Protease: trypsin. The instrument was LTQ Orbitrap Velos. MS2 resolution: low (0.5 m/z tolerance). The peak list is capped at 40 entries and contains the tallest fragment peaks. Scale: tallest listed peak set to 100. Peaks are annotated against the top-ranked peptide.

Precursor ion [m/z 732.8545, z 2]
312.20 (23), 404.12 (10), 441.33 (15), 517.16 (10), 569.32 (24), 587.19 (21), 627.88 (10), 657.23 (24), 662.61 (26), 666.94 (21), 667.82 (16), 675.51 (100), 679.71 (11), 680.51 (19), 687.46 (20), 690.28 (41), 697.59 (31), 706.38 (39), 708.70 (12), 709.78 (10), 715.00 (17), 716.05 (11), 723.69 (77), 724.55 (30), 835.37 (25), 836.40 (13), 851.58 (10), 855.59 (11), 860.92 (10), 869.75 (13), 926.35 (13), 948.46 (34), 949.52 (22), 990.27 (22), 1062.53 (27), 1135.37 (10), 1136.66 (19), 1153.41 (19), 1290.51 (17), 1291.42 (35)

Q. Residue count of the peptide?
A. A total of 11 residues.

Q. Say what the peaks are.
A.
  312.20 y2
  404.12 b3
  441.33 y3
  517.16 b4
  569.32 y4
  675.51 y10(2+)
  706.38 y5
  723.69 p-H2O(2+)
  835.37 y6
  836.40 y6+i
  948.46 y7
  949.52 y7+i
  1153.41 b9
  1290.51 b10

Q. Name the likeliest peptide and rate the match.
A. DC(+57.02)QLLEHKEHR, very high, 99%

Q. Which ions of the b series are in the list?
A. b3, b4, b9 and b10.